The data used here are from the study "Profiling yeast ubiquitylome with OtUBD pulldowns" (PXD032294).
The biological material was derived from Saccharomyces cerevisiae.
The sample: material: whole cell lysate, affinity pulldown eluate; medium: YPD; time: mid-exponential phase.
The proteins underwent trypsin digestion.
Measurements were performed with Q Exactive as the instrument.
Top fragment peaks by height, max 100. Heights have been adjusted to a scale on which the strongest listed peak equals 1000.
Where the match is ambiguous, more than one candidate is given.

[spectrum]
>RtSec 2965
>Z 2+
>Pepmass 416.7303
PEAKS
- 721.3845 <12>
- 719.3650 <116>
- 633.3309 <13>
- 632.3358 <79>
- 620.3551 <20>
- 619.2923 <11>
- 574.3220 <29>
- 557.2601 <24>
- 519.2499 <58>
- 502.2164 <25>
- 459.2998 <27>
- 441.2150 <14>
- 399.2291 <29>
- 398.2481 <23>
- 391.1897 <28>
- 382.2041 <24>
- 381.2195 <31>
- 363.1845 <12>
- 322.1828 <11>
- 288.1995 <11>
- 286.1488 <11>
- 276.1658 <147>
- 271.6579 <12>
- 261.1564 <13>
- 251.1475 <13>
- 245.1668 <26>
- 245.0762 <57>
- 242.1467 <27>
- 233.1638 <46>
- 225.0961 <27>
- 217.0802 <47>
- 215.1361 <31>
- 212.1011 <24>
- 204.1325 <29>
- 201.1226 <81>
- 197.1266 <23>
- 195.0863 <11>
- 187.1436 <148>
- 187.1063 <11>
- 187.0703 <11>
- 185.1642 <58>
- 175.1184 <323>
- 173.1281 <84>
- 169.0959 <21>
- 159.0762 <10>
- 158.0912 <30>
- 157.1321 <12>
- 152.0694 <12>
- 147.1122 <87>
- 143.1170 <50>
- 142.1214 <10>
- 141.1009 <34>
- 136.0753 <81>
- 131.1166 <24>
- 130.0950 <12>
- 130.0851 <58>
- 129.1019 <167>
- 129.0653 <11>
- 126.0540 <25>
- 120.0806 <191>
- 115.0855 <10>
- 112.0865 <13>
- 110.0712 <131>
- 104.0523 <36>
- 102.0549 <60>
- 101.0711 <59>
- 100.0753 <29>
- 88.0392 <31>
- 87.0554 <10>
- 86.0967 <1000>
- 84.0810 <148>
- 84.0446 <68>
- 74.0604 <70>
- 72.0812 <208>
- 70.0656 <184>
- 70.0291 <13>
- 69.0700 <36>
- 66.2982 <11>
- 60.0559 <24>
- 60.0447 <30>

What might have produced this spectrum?
  ISLQDTR 99%

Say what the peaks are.
86.0967 [imm(L/I)]; 175.1184 [y1]; 276.1658 [y2]; 719.3650 [y6]; 173.1281 [a2]; 201.1226 [b2]; 632.3358 [y5]; 74.0604 [imm(T)]; 84.0446 [imm(Q-NH3)]; 101.0711 [imm(Q)]; 519.2499 [y4]; 217.0802 [int(DT)]; 88.0392 [imm(D)]; 158.0912 [y1-NH3]; 60.0447 [imm(S)]; 391.1897 [y3]; 242.1467 [int(LQ)]; 112.0865 [imm(R-NH3)]

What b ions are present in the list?
b2.